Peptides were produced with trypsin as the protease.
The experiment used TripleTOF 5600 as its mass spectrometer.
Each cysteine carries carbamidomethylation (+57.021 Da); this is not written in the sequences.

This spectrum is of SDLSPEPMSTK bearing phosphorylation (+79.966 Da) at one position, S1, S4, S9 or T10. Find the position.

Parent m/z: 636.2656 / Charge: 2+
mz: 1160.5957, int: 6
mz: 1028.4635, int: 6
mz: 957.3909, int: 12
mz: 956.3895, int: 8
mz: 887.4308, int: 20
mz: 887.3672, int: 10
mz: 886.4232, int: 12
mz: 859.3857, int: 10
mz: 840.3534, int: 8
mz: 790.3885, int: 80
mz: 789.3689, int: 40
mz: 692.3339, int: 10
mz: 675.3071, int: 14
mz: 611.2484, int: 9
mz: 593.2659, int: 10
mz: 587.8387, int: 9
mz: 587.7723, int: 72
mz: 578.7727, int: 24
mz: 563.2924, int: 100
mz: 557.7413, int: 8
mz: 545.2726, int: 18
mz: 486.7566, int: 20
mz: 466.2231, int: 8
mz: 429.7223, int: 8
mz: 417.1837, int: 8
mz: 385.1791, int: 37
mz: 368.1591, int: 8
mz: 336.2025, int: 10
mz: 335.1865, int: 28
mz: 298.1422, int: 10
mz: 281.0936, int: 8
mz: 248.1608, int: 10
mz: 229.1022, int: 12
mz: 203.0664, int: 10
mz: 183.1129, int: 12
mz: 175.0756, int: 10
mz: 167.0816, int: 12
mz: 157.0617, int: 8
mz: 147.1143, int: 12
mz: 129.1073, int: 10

The residue carrying it is S4: SDLS(ph)PEPMSTK. The site that agrees with b2 at 203.0664 and y8 at 956.3895 is S4 and not S1. Supporting ion data: y3 at 335.1865, y5 at 563.2924 and y7 at 789.3689. Fit: S4, not S9. Modification at S4 explains y3 at 335.1865, y5 at 563.2924 and y7 at 789.3689; modification at T10 does not.

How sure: 98%
Explained peaks: 563.2924 is y5, 789.3689 is y7, 385.1791 is b4-H3PO4, 335.1865 is y3, 545.2726 is y5-H2O, 675.3071 is y6-NH3, 147.1143 is y1, 229.1022 is PM internal, 298.1422 is b3-H2O, 203.0664 is b2, 248.1608 is y2, 692.3339 is y6, 281.0936 is LS(ph) internal, 417.1837 is PMST internal, 956.3895 is y8